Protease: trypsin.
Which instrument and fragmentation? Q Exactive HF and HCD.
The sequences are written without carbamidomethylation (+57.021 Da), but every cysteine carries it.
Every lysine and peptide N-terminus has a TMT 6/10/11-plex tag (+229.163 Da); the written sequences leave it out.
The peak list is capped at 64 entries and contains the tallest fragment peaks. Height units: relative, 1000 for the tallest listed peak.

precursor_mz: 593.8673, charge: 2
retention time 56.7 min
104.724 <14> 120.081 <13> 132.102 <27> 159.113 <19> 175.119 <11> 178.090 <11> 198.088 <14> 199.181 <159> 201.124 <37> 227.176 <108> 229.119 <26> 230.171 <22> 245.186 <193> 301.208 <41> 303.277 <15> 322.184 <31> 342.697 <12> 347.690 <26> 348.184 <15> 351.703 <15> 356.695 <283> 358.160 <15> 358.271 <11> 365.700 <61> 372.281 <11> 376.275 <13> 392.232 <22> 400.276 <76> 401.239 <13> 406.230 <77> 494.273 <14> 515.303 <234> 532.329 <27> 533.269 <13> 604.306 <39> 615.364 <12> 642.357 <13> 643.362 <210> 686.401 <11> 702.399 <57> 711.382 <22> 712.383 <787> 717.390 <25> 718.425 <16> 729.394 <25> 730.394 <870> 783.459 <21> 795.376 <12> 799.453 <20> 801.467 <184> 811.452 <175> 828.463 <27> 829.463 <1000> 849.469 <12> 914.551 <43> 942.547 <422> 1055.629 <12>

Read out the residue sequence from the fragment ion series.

Taking the precursor at m/z 593.8673 with its charge of 2+, we get a neutral mass of 1185.720 Da.

For the y series, read from the C-terminus and start from water plus a proton (19.018):
y1 132.102: +113.084 = L/I
y2 245.186: +113.084 = L/I
y3 358.271: +113.085 = L/I
Going from the last y ion to the whole peptide (MH+): 828.46 = an unresolved gap

b series read N-terminus first; origin at a proton (1.007):
b1 301.208: +300.201 = A with the terminal +229.16
b2 400.276: +99.068 = V
b3 515.303: +115.027 = D
b4 643.362: +128.059 = Q
b5 730.394: +87.032 = S
b6 829.463: +99.069 = V
b7 942.547: +113.084 = L/I
b8 1055.629: +113.082 = L/I
The last b ion falls 113.09 short of MH+ minus water, which corresponds to L/I

The match is the peptide AVDQSVLLL. Its calculated mass is 1185.717 Da. These steps cannot tell L from I.

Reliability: confident, 99%
Marked peaks:
132.102,y1
245.186,y2
358.271,y3
301.208,b1
400.276,b2
515.303,b3
643.362,b4
730.394,b5
829.463,b6
942.547,b7
1055.629,b8
227.176,y2-H2O
712.383,b5-H2O
811.452,b6-H2O
372.281,a2
615.364,a4
702.399,a5
801.467,a6
914.551,a7
230.171,cleaved tag